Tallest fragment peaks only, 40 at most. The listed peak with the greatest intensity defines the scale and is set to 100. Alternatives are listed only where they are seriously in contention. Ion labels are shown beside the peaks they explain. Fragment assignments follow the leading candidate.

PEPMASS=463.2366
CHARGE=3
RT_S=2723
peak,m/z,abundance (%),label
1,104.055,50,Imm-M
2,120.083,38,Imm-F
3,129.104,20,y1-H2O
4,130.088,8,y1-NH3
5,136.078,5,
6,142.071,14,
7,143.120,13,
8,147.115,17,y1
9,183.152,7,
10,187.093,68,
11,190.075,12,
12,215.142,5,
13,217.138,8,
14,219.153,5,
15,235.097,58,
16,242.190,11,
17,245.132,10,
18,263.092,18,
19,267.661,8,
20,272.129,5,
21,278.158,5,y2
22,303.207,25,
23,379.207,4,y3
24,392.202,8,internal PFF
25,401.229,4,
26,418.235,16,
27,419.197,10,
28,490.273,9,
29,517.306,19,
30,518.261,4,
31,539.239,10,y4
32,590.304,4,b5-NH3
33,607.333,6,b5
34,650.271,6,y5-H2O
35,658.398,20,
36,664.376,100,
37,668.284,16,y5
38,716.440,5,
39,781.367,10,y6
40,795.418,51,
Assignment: SKPFFLEC(cam)TMK - 99%
Elemental formula: C63H98N14O17S2; Calculated mass: 1386.6676 Da; Error: +14.7 ppm; Species: Brochothrix thermosphacta; Residues the ladder does not order: S1-F5
Probable co-eluting peptide: MMFVDGVK (2+, m/z 463.73): b2 263.092, y3 303.207, y4 418.235, y5 517.306, y6 664.376, y7 795.418

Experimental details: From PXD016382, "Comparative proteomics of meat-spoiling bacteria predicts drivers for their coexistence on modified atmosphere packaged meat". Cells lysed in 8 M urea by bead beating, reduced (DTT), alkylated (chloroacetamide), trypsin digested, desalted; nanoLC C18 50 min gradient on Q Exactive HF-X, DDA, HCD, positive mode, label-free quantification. Conditions of this sample: material: bacterial cells; medium: meat simulation medium; time: exponential growth phase. Protease for the digest: trypsin. Precursors were fragmented using HCD; instrument: Q Exactive HF-X.